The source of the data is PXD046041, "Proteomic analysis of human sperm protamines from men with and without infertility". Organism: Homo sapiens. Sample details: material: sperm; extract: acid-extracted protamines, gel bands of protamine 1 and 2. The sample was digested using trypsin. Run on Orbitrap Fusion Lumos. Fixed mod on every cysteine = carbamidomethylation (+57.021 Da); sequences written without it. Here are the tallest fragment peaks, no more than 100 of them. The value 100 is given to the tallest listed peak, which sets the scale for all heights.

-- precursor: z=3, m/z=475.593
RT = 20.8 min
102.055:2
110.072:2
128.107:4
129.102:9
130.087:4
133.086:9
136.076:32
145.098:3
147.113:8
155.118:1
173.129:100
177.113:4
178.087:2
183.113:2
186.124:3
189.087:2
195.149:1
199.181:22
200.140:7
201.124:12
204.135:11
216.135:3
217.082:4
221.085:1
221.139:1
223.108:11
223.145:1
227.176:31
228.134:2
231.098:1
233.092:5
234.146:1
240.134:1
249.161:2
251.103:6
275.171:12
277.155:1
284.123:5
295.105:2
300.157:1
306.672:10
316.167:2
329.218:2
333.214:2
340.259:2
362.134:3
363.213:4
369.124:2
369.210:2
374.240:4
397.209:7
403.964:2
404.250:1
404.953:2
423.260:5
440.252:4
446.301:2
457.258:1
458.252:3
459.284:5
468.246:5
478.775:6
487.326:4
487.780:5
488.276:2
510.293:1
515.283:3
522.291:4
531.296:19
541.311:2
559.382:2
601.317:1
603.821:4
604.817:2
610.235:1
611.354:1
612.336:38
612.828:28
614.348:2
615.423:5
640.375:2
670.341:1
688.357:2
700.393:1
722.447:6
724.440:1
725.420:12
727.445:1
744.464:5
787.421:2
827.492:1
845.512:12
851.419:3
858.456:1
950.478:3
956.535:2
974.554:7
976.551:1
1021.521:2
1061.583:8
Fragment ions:
imm. E: 102.055
y1-H2O: 129.102
y1-NH3: 130.087
imm. Y: 136.076
y1: 147.113
a2: 173.129
b2-H2O: 183.113
y2-H2O: 186.124
internal SQ(deam)-CO: 189.087
b2: 201.124
y2: 204.135
internal SQ(deam): 217.082
internal YS-CO: 223.108
internal VAG: 228.134
internal Q(deam)T: 231.098
internal YS-H2O: 233.092
internal IY-CO: 249.161
internal YS: 251.103
y3: 275.171
internal IY: 277.155
y4: 374.240
y8 2+: 423.260
y9-H2O 2+: 478.775
y5: 487.326
y9 2+: 487.780
y10-H2O 2+: 522.291
y10 2+: 531.296
y11-H2O 2+: 603.821
y11 2+: 612.828
y6: 615.423
y7: 744.464
y8-H2O: 827.492
y8: 845.512
y9-H2O: 956.535
y9: 974.554
y10: 1061.583
Match: SIYSQ(deam)TEKLVAGK
Conf.: 0.99
Modifications: deamidation on Q5
Elemental formula: C63H105N15O22
Monoisotopic mass: 1423.7559 Da
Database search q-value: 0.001
Protein match: Semenogelin-1 (SEMG1, P04279)
Protein positions: 373-385
Precursor neutral mass: 1423.757 Da
Order not shown by the fragments: S1-I2